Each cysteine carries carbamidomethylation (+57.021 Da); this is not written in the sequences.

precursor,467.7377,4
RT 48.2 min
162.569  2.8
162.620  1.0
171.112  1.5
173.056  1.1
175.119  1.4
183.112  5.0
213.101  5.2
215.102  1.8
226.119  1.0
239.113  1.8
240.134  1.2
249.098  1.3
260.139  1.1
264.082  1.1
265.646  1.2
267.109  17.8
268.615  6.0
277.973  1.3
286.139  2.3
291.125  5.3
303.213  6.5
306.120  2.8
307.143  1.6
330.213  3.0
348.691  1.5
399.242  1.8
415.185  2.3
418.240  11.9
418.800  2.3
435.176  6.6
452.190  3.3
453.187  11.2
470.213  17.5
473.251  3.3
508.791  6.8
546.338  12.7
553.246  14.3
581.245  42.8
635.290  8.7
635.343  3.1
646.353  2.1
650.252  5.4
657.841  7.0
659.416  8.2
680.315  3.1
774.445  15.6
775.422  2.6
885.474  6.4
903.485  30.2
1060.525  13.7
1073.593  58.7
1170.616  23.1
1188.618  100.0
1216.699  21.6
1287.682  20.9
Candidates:
1. HEWQVN(deam)GLEDIKDRK [toss-up, 40%]
Precursor neutral mass: 1866.922 Da
Peak assignments: 171.112 is GL internal, 173.056 is N(deam)G internal, 215.102 is VN(deam) internal, 239.113 is a2, 249.098 is b2-18, 267.109 is b2, 286.139 is N(deam)GL internal, 291.125 is b4(2+), 303.213 is y2, 330.213 is y5(2+), 418.240 is y3, 435.176 is b3-18, 453.187 is b3, 508.791 is y8(2+), 546.338 is y4, 581.245 is b4, 635.343 is y11-18(2+), 659.416 is y5, 680.315 is b5, 774.445 is y6, 885.474 is y7-18, 903.485 is y7, 1073.593 is y9, 1170.616 is y10-18, 1188.618 is y10, 1287.682 is y11

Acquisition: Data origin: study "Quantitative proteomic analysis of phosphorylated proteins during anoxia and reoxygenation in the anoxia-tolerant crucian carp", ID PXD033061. The sample was prepared from Carassius carassius. Sample conditions: material: brain; extract: phosphopeptides (TiO2 enrichment). Proteolysis: trypsin. Recorded on Q Exactive.